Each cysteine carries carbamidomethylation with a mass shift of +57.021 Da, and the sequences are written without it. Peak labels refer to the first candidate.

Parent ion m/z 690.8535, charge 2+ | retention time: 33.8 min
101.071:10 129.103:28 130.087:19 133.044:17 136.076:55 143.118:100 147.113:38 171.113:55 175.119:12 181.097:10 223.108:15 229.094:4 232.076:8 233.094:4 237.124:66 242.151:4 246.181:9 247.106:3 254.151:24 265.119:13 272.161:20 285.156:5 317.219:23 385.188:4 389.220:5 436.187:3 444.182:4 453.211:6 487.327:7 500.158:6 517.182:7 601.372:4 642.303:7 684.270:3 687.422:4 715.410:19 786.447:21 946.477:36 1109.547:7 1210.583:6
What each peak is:
- y1 +K, 147.11
- y2 +V, 246.18
- y3 +A, 317.22
- y5 +GI, 487.33
- y6 +N, 601.37
- y7 +N, 715.41
- y8 +A, 786.45
- y9 +C, 946.48
- y10 +Y, 1109.55
- y11 +T, 1210.58
- b2 +AV, 171.11
- b3 +T, 272.16
- y1-18, 129.10
- y1-17, 130.09
- b3-18, 254.15
- a2, 143.12
- internal-NN, 229.09
- internal-CA, 232.08
- internal-TY-28, 237.12
- internal-GIA, 242.15
- internal-TY-18, 247.11
- internal-TY, 265.12
- internal-NGI, 285.16
- imm. C(cam), 133.04
- imm. Y, 136.08
Plausible peptides:
* AVTYCANNGIAVK: 0.99
Molecular formula: C59H97N17O19S
Theoretical neutral mass: 1379.6867 Da
Error: +4.1 ppm
Cleavages seen: 10 of 12
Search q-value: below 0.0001
Protein match: 4-alpha-glucanotransferase (HMPREF9195_00894, A0AA87NV42)
Protein positions: 216-228

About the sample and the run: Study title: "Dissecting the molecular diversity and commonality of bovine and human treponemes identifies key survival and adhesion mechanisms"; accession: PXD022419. Experimental condition: material: cell pellet. The protease here was trypsin. Instrument | Q Exactive.